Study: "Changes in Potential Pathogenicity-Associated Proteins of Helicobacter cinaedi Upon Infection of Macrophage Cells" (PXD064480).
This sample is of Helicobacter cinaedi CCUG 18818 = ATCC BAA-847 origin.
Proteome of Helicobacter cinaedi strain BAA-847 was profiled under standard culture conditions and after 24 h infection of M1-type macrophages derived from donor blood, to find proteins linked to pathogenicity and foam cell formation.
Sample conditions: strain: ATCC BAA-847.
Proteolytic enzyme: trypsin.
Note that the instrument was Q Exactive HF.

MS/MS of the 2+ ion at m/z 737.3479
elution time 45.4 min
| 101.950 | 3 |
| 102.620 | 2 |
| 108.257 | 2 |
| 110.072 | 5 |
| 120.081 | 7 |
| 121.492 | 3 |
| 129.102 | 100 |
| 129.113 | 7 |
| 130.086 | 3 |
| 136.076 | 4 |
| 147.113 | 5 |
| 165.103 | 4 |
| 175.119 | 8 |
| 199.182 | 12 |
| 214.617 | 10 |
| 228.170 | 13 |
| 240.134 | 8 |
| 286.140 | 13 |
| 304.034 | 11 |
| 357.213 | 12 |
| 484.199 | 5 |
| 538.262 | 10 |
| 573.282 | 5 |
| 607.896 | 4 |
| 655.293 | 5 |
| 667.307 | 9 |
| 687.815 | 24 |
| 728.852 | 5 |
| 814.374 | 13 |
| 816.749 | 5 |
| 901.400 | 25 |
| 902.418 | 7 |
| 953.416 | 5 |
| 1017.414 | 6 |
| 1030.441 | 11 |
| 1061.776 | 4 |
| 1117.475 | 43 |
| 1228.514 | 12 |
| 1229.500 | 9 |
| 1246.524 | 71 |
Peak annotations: 120.081 = imm F, 129.113 = imm R, 136.076 = imm Y, 175.119 = y_1, 228.170 = b_2, 357.213 = b_3, 538.262 = y_4, 573.282 = b_5, 667.307 = y_5, 687.815 = y_11^2, 814.374 = y_6, 901.400 = y_7, 1030.441 = y_8, 1117.475 = y_9, 1228.514 = y_10-H2O, 1229.500 = y_10-NH3, 1246.524 = y_10
Best candidate: VKESESFEEAYR - very high
PTMs: none; Formula: C64H96N16O24; Share of listed intensity explained: 55%; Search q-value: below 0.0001; Protein's organism: Helicobacter cinaedi; Measured neutral mass: 1472.681 Da; Order taken from the database: E9-Y11